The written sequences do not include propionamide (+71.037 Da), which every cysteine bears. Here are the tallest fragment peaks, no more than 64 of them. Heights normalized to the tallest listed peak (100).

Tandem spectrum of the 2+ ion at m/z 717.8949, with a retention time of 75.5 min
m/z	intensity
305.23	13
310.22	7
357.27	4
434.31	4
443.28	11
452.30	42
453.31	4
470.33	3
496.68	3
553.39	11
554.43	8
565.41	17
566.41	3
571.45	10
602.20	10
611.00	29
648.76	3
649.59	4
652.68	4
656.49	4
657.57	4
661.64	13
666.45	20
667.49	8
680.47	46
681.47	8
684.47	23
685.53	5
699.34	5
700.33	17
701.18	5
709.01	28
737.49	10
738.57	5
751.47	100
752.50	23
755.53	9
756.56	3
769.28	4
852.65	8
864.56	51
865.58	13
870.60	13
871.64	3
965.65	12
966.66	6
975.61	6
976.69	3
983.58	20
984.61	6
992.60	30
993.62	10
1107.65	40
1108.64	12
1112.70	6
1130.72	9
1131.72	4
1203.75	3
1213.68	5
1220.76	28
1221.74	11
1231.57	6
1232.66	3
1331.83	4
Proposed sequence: LTLDQLADIFTGK (99%)
Modified residues: none; Elemental formula: C65H107N15O21; Calculated monoisotopic mass: 1433.7766 Da; Precursor error: -0.9 ppm; Cleavages seen: 10 of 12; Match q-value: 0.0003; Measured neutral mass: 1433.775 Da
Identified fragments: 305.23 = y3, 310.22 = b3-18, 434.31 = y4-18, 443.28 = b4, 452.30 = y4, 453.31 = y4 iso1, 553.39 = b5-18, 565.41 = y5, 566.41 = y5 iso1, 571.45 = b5, 611.00 = y11^2, 656.49 = a6, 661.64 = y12^2, 666.45 = b6-18, 667.49 = b6-18 iso1, 680.47 = y6, 681.47 = y6 iso1, 684.47 = b6, 685.53 = b6 iso1, 709.01 = parent-18^2, 737.49 = b7-18, 751.47 = y7, 752.50 = y7 iso1, 755.53 = b7, 756.56 = b7 iso1, 864.56 = y8, 865.58 = y8 iso1, 870.60 = b8, 871.64 = b8 iso1, 965.65 = b9-18, 975.61 = y9-17, 976.69 = y9-17 iso1, 983.58 = b9, 984.61 = b9 iso1, 992.60 = y9, 993.62 = y9 iso1, 1107.65 = y10, 1108.64 = y10 iso1, 1112.70 = b10-18, 1130.72 = b10, 1131.72 = b10 iso1, 1213.68 = b11-18, 1220.76 = y11, 1221.74 = y11 iso1

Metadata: Sample conditions: run type: fraction series; organism: Methanosaeta and Candidatus Velamenicoccus archaeovorus (enrichment culture); material: cells; medium: methanogenic medium with limonene as carbon source; fraction: gel slice 10. The enzyme used for digestion was trypsin. The instrument in this experiment was LTQ Orbitrap Velos; ions were fragmented by CID. Expect fragment mass errors of up to 0.5 m/z.